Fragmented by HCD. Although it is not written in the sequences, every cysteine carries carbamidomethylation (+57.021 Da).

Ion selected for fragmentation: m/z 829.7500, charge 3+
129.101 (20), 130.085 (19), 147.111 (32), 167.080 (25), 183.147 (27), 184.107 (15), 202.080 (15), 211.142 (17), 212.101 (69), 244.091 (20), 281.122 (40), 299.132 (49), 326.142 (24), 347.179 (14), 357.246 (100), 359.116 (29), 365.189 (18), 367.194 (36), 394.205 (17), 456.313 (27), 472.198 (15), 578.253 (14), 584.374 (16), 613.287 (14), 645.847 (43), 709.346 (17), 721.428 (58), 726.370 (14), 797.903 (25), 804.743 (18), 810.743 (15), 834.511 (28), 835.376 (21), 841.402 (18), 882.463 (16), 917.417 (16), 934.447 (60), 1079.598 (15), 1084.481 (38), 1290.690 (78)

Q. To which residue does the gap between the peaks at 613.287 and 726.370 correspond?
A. The difference is 113.083, which corresponds to leucine or isoleucine (L/I), residue mass 113.084.

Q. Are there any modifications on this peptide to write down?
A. No modifications to list.

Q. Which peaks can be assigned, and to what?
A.
ion	m/z
y1+	147.11
y6+	721.43
y7+	834.51
y9+	1079.60
y11+	1290.69
y11++	645.85
b2+	212.10
b3+	299.13
b6+	613.29
b7+	726.37
b8+	841.40
b10+	1084.48
y1-H2O+	129.10
y1-NH3+	130.09
b3-H2O+	281.12
b4-H2O+	394.21
b7-NH3+	709.35
a2+	184.11
LP-CO internal	183.15
NS internal	202.08
LP internal	211.14
DQ internal	244.09
PNN internal	326.14
DQD internal	359.12
LDQD internal	472.20

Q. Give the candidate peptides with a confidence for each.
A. PNSLSNLDQDLPNNMIYQVAIK - firm

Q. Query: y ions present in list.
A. y1, y6, y7, y9 and y11.

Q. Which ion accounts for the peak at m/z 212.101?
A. The peak at m/z 212.101 comes from b2+, that is, the first 2 residues (PN), charge 1+.

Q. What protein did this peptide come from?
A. UDP-glucose:glycoprotein glucosyltransferase 2 (UGGT2, Q9NYU1), residues 1420 to 1441.